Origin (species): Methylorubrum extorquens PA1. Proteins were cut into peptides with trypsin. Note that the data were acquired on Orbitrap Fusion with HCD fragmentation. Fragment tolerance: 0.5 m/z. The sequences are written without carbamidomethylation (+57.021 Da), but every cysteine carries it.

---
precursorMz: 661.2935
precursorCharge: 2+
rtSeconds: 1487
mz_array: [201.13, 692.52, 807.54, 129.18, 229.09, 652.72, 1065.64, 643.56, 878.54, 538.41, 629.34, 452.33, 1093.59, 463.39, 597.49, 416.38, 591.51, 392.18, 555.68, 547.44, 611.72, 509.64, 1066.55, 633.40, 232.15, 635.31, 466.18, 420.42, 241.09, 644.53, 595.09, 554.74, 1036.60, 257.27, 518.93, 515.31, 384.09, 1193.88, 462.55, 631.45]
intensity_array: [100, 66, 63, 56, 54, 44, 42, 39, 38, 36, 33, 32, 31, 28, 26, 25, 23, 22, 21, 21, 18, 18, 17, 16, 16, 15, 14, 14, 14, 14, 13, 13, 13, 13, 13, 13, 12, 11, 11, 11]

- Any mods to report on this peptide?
  None.

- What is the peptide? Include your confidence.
  DLGGTADTQACGR
Estimated confidence: very high

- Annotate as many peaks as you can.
  201.13: a2; 229.09: b2; 232.15: y2; 392.18: y3; 416.38: a5; 463.39: y4; 515.31: b6; 518.93: y10^2; 547.44: y11^2; 591.51: y5; 595.09: y12-18^2; 652.72: p-18^2; 692.52: y6; 807.54: y7; 878.54: y8; 1036.60: y10; 1093.59: y11